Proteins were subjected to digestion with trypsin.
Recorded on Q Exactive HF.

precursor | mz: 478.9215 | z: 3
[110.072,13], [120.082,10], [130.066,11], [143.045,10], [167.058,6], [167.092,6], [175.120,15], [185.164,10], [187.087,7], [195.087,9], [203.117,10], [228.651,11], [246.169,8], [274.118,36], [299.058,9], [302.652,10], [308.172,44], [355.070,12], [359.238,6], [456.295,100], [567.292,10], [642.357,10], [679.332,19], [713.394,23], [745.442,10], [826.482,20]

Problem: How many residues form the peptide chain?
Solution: Peptide length = 13 residues.

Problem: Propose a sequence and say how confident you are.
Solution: DWLGHLAADPAIR [0.99]

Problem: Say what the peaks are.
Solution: y1 = 175.120, y3 = 359.238, y4 = 456.295, y4++ = 228.651, y6 = 642.357, y7 = 713.394, y8 = 826.482, a2 = 274.118, int. GH-CO = 167.092, int. GH = 195.087, int. LGH = 308.172, imm H = 110.072

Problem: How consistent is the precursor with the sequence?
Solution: Against the calculated m/z of 478.9211, the error is +0.8 ppm.

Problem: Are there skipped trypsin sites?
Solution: No missed sites.